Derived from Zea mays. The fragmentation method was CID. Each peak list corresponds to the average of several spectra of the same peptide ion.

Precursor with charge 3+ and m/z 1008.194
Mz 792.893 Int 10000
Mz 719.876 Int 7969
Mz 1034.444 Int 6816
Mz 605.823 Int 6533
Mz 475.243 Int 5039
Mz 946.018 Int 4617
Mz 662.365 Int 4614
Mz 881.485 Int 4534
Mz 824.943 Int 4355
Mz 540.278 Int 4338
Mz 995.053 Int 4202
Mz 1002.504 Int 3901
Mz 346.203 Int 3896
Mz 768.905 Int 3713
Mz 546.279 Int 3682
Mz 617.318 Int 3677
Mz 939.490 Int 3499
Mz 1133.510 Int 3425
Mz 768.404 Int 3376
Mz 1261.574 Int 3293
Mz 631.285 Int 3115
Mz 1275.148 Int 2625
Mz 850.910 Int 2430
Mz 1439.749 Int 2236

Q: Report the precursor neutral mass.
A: Taking the proton mass 1.00728 off the m/z and then multiplying by 3 gives 3021.560 Da.

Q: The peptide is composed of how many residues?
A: The peptide has 27 residues.

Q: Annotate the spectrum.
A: y(3) = 346.203; y(4) = 475.243; b(10)-H2O++ = 540.278; y(5) = 546.279; b(11)++ = 605.823; y(6) = 617.318; y(11)++ = 631.285; b(12)++ = 662.365; b(13)++ = 719.876; b(14)++ = 768.404; b(14)++ isotope = 768.905; y(14)++ = 792.893; b(15)++ = 824.943; b(16)++ = 881.485; b(8) = 939.490; b(18)++ = 995.053; precursor-NH3+++ = 1002.504; y(9) = 1034.444; y(10) = 1133.510; y(11) = 1261.574

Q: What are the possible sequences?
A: RPNFDPVISALLDPIIQVC[Carbamidomethyl]EQAAEAQK
Confidence: 98%
Also possible: none